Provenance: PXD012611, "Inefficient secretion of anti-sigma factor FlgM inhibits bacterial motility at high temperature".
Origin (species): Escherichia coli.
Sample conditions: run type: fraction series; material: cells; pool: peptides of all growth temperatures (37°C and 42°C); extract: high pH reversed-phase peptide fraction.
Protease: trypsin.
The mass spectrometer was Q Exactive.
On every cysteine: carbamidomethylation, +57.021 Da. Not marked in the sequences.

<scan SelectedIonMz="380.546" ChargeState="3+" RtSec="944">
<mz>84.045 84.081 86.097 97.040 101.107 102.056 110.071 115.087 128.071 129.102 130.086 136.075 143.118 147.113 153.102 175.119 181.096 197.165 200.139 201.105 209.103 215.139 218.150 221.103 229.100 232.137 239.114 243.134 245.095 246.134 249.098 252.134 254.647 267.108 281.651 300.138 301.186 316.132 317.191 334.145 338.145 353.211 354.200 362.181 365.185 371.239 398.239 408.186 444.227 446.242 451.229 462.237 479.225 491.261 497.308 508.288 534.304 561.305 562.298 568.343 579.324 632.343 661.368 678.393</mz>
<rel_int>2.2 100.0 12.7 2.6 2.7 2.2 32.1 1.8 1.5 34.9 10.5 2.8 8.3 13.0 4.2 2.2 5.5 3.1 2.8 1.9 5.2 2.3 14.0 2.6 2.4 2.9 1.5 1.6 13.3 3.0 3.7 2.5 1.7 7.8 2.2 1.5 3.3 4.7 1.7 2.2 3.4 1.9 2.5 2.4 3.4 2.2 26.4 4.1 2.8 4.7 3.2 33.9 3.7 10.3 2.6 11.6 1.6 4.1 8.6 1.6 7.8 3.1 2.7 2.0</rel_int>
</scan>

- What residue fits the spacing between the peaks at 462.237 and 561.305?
  The difference is 99.068, which corresponds to valine (V), residue mass 99.068.

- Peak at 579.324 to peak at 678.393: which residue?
  The gap comes to 99.069. The residue that fits is valine (V), residue mass 99.068.

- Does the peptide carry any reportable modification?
  Yes, report oxidation on M8.

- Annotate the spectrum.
  147.11 [y1], 218.15 [y2], 365.19 [y3], 462.24 [y4], 561.31 [y5], 632.34 [y6], 508.29 [b4], 254.65 [b4^2], 579.32 [b5], 678.39 [b6], 129.10 [y1-H2O], 130.09 [y1-NH3], 200.14 [y2-H2O], 301.19 [y3-CH4SO], 398.24 [y4-CH4SO], 444.23 [y4-H2O], 497.31 [y5-CH4SO], 568.34 [y6-CH4SO], 354.20 [b3-NH3], 491.26 [b4-NH3], 246.13 [b4-NH3^2], 562.30 [b5-NH3], 281.65 [b5-NH3^2], 661.37 [b6-NH3], 101.11 [a1], 316.13 [int. PM[Oxidation]A], 338.15 [int. EHA], 451.23 [int. LEHA], 84.05 [imm. E-H2O], 84.08 [imm. K-NH3], 86.10 [imm. L/I], 102.06 [imm. E], 110.07 [imm. H]

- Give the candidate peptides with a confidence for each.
  KLEHAVPM[Oxidation]AK
ID confidence: 99%

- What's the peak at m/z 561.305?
  The ion observed at m/z 561.305 is y5. It represents the last 5 residues (VPMAK), charge 1+.

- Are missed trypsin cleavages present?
  1 missed, following K1.

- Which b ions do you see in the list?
  b4, b5 and b6.

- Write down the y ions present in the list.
  y1, y2, y3, y4, y5 and y6.